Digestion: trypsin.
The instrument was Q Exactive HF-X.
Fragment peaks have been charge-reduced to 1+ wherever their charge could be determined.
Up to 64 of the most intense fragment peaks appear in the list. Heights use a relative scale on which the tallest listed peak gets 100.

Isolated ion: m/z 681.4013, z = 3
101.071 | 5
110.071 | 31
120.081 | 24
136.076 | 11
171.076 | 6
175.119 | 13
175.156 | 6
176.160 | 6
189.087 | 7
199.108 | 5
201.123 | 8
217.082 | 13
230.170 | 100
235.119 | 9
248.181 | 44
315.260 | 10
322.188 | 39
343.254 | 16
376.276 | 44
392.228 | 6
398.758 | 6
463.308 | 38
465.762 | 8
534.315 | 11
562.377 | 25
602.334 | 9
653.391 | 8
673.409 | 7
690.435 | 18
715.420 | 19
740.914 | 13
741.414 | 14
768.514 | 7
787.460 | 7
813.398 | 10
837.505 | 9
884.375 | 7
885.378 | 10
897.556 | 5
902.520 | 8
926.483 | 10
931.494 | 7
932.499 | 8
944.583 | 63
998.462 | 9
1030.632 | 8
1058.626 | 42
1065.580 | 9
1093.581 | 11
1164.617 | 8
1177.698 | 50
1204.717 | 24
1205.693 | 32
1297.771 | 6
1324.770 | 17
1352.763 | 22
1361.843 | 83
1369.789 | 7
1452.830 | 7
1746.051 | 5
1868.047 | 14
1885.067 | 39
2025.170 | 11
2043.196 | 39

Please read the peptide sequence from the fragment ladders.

Neutral precursor mass: 2041.182 Da, from m/z 681.4013 at charge 3+.

Take water plus a proton (19.018) as the start and read the y series from the C-terminus:
y1 376.276: +357.258 = K(+229.16)
y2 463.308: +87.032 = S
y3 562.377: +99.069 = V
y4 690.435: +128.058 = Q
y5 837.505: +147.070 = F
The last y ion falls 1204.68 short of MH+, which corresponds to a gap of unknown composition

We read the b series from the N-terminus, starting from a proton (1.007):
b1 343.254: +342.247 = L/I with the terminal +229.16
b? 944.583: +601.329 = a gap of unknown composition
b? 1058.626: +114.043 = N
b? 1205.693: +147.067 = F
b? 1352.763: +147.070 = F

Reading, N- to C-terminus: (+229.16)-L[gap 601.329]NFFQVSK(+229.16) (unresolved stretches are given as masses). I and L are not distinguished.

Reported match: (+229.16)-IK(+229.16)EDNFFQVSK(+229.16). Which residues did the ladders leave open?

601.329 = K(+229.16)ED (calculated 601.327)
Its calculated mass is 2041.182 Da, and the precursor gives 2041.182.

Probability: 0.99
Ion assignments: 101.071: Imm-Q; 120.081: Imm-F; 230.170: cleaved tag; 315.260: a1; 343.254: b1; 376.276: y1; 463.308: y2; 562.377: y3; 602.334: K(+229.16)ED internal; 673.409: y4-NH3; 690.435: y4; 740.914: b8++; 741.414: b8++ M+1; 837.505: y5; 944.583: b4; 1030.632: a5; 1058.626: b5; 1177.698: a6; 1205.693: b6; 1324.770: a7; 1352.763: b7